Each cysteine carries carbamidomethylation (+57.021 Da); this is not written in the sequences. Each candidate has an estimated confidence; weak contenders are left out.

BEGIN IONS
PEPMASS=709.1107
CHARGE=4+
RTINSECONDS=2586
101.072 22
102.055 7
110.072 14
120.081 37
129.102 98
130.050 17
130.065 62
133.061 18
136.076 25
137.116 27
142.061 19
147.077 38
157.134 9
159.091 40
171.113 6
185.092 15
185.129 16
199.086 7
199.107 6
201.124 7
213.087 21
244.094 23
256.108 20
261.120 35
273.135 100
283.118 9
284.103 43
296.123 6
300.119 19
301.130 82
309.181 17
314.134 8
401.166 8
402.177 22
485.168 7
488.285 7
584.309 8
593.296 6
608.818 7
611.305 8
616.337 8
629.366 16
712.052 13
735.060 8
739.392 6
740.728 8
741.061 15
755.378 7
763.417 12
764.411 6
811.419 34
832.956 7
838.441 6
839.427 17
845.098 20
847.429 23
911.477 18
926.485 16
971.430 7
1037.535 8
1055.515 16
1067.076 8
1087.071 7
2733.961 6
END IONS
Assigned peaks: 147.077 is y1 +Q | 261.120 is y2 +N | 488.285 is y4 +KV | 616.337 is y5 +Q | 763.417 is y6 +F | 926.485 is y7 +Y | 1055.515 is y8 +E | 755.378 is y13^2+ | 847.429 is y15^2+ +PS | 911.477 is y16^2+ +K | 1067.076 is y19^2+ +PTI | 740.728 is y20^3+ +S | 811.419 is y22^3+ +PD | 608.818 is y22^4+ | 845.098 is y23^3+ +T | 301.130 is b2 +NW | 402.177 is b3 +T | 130.050 is y1-17 | 244.094 is y2-17 | 283.118 is b2-18 | 284.103 is b2-17 | 273.135 is a2 | 171.113 is internal TP-28 | 185.092 is internal SP | 199.107 is internal TP | 213.087 is internal PD | 296.123 is internal TPD-18 | 300.119 is internal PDS | 314.134 is internal TPD | 401.166 is internal TPDS | 611.305 is internal PDSPTI | 101.072 is immonium Q | 102.055 is immonium E | 120.081 is immonium F | 136.076 is immonium Y | 159.091 is immonium W | 741.061 is y20^3+ M+1
Possible peptides: {"NWTPDSPTIKPSPAASKEYFQKVNQ": "99%"}
Mods: none
Formula: C128H193N33O40
Calculated mass: 2832.4083 Da
Precursor mass error: +1.9 ppm
Order taken from the database: N1-W2, P4-D5, P7-I9, P11-S12, P13-K17, K22-V23

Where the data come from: Sample source (organism): Homo sapiens. The study combines limited proteolysis with SILAC to find proteins whose conformation differs between the non-tumorigenic breast epithelial cell line MCF-10A and the breast cancer cell line MCF-7. Lysates from the two labelled cell lines were mixed and digested either with proteinase K then trypsin, or with trypsin alone. MCF-7 versus MCF-7 mixes served as a null control. The method of fragmentation was HCD.